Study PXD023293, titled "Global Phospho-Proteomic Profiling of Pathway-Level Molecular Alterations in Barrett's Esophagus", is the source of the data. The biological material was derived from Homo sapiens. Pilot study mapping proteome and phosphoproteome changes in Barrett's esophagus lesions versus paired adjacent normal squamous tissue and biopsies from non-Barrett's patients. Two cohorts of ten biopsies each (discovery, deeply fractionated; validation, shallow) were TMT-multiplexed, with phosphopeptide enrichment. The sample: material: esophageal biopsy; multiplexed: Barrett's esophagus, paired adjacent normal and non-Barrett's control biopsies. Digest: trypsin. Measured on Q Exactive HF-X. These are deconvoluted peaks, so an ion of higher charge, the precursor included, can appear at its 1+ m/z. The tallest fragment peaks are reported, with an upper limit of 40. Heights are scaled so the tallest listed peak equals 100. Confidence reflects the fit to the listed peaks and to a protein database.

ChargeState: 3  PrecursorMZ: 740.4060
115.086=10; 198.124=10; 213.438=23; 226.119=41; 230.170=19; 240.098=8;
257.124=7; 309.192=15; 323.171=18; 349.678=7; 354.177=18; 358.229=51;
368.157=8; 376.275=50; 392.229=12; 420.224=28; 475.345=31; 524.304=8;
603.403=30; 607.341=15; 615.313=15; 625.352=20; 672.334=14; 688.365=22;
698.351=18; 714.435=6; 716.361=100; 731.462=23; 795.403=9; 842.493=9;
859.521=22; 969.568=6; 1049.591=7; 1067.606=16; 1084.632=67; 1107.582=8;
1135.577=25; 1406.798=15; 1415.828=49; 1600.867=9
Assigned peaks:
376.275	y1
475.345	y2
603.403	y3
731.462	y4
859.521	y5
1084.632	y7
1406.798	y10
358.229	b1
615.313	b3
716.361	b4
1135.577	b8
714.435	y4-NH3
842.493	y5-NH3
1067.606	y7-NH3
698.351	b4-H2O
795.403	b5-H2O
688.365	a4
1107.582	a8
198.124	internal-PQ-CO
226.119	internal-PQ
257.124	internal-QQ
323.171	internal-PPQ
354.177	internal-QPQ
420.224	internal-PPPQ
230.170	cleaved tag
Candidate peptides:
1. [TMT6plex]-QPC[Carbamidomethyl]TPPPQPQQQQVK[TMT6plex] [99%]
Molecular formula: C91[13C]8H161N25[15N]2O28S | Error: +1.2 ppm | Matched intensity: 76% | Backbone bonds with an ion: 10 of 14 | Organism: Homo sapiens | Precursor neutral mass: 2218.196 Da | Residues whose order the peaks leave open: P2-C3, P6-Q8, P9-Q10